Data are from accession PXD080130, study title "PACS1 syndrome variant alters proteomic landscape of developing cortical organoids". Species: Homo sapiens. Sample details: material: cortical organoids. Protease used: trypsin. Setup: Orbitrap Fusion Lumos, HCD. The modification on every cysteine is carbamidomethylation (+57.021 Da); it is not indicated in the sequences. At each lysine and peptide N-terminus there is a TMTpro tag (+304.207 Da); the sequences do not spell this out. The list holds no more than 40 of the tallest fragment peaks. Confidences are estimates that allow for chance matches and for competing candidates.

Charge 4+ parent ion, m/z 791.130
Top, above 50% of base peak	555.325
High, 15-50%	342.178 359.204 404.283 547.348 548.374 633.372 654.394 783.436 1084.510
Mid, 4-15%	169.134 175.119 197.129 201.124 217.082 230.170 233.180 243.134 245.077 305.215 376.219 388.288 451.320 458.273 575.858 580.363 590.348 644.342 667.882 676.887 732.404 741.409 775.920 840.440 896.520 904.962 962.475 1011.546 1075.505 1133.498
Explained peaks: y1+ (175.119), y3+ (359.204), y4+ (458.273), y5+ (555.325), y6+ (654.394), y7+ (783.436), y8+ (896.520), y9+ (1011.546), b1+ (404.283), b3+ (590.348), b5++ (547.348), b6++ (575.858), b7++ (633.372), b15++ (1133.498), y3-NH3+ (342.178), b8-H3PO4++ (667.882), b9-H3PO4++ (732.404), b10-H3PO4++ (775.920), b11-H3PO4++ (840.440), b12-H3PO4++ (904.962), b13-H3PO4++ (962.475), b15-H3PO4++ (1084.510), int VP-CO (169.134), int VP (197.129), int ES (217.082), int LE (243.134), int ED (245.077), intact tag (305.215)
Candidate: VADAKGDS[Phospho]ESEEDEDLEVPVPSR (tentative); alternatively VADAKGDSES[Phospho]EEDEDLEVPVPSR (speculative)
Too few site-determining ions to place the modification firmly.
Source protein: cAMP-dependent protein kinase type II-alpha regulatory subunit (PRKAR2A, P13861)